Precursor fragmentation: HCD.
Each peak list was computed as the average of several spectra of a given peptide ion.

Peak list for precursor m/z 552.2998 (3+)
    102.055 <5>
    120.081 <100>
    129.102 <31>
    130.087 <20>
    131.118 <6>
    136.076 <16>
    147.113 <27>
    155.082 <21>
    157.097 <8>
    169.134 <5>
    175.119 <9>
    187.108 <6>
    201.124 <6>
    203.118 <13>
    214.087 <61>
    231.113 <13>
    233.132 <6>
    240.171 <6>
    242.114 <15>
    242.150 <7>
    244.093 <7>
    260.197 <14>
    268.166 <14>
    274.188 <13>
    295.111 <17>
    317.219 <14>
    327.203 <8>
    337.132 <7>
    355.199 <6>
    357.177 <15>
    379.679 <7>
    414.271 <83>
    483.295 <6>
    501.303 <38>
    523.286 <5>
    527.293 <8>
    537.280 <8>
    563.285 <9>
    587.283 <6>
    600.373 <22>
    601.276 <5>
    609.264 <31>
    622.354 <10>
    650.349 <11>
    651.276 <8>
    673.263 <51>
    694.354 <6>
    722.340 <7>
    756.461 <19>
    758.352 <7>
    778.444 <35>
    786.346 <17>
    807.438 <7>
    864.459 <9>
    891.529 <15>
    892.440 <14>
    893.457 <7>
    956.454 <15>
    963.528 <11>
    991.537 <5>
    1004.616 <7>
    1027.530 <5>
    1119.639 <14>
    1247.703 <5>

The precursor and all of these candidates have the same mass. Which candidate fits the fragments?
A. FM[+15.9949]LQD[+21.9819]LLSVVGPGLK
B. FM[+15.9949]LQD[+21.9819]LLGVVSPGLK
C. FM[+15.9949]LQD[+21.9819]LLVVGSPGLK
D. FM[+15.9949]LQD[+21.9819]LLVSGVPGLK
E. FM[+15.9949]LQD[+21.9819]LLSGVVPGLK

B, FM[+15.9949]LQD[+21.9819]LLGVVSPGLK. Ion matches (b and y): 10 for A, 13 for B, 11 for C, 10 for D and 10 for E.

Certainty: firm
Assigned peaks:
m/z 147.113: y1
m/z 260.197: y2
m/z 317.219: y3
m/z 414.271: y4
m/z 501.303: y5
m/z 600.373: y6
m/z 756.461: y8
m/z 1119.639: y11
m/z 1247.703: y12
m/z 295.111: b2
m/z 673.263: b5
m/z 786.346: b6
m/z 956.454: b8
m/z 129.102: y1-H2O
m/z 130.087: y1-NH3
m/z 483.295: y5-H2O
m/z 242.150: y5-H2O 2+
m/z 231.113: b2-CH4SO
m/z 609.264: b5-CH4SO
m/z 722.340: b6-CH4SO
m/z 758.352: a6
m/z 155.082: internal PG
m/z 157.097: internal GV
m/z 187.108: internal VS
m/z 242.114: internal SPG
m/z 268.166: internal PGL
m/z 355.199: internal SPGL
m/z 120.081: immonium F